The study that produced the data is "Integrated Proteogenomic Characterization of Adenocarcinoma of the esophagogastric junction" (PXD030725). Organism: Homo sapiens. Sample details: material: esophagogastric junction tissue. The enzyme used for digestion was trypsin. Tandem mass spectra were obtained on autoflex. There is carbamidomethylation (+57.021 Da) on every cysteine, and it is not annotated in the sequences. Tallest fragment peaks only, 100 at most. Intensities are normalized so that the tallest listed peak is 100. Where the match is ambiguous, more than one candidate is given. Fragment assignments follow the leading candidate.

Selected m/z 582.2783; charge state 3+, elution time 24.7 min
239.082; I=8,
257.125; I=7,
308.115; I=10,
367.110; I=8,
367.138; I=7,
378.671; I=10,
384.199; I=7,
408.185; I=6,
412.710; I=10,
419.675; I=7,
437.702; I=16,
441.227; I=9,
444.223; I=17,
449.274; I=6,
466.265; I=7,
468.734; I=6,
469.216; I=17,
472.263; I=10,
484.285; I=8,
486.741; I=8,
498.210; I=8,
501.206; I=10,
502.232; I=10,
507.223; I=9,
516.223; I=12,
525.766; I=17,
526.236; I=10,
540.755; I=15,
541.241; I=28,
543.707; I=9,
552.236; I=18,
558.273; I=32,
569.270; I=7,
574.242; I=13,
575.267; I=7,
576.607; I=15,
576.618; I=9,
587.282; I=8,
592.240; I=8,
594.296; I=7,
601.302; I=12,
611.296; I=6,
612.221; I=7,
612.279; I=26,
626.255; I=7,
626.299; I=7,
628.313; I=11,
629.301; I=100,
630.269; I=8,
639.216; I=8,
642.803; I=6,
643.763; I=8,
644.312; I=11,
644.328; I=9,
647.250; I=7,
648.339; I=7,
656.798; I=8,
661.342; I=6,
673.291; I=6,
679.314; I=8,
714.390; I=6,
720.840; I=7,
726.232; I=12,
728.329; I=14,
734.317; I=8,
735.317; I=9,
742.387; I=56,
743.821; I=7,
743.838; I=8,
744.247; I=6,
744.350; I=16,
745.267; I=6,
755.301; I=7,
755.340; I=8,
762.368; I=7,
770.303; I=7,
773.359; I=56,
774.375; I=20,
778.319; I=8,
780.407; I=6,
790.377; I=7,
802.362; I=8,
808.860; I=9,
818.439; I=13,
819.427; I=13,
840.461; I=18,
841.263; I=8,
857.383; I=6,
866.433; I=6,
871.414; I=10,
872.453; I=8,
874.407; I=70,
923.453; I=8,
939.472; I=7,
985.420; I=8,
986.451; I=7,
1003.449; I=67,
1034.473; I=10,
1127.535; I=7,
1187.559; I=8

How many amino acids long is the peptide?
14 residues long.

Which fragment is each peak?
{"484.285": "y4", "644.312": "y5 +C", "773.359": "y6 +E", "874.407": "y7 +T", "437.702": "y7 2+", "1003.449": "y8 +E", "502.232": "y8 2+", "1187.559": "y10 +AL", "594.296": "y10 2+", "744.350": "y12 2+ +WN", "808.860": "y13 2+ +E", "444.223": "b3 +KEW", "558.273": "b4 +N", "629.301": "b5 +A", "742.387": "b6 +L", "871.414": "b7 +E", "486.741": "b8 2+ +T", "626.299": "y5-H2O", "755.340": "y6-H2O", "378.671": "y6-NH3 2+", "857.383": "y7-NH3", "642.803": "y11-NH3 2+", "541.241": "b4-NH3", "611.296": "b5-H2O", "612.279": "b5-NH3", "734.317": "b12-H2O 2+", "714.390": "a6", "576.607": "parent-NH3 3+", "498.210": "internal-CHSL", "501.206": "internal-EWNA"}

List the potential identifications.
KEWNALETECHSLK [99%]

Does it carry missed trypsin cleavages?
The missed-cleavage count is 1, with no cut after K1.

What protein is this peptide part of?
Sarcolemmal membrane-associated protein (SLMAP, Q14BN4), residues 664 to 677.

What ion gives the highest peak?
That's b5 at m/z 629.301, in other words the first 5 residues (KEWNA), charge 1+.

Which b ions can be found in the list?
b3, b4, b5, b6, b7 and b8.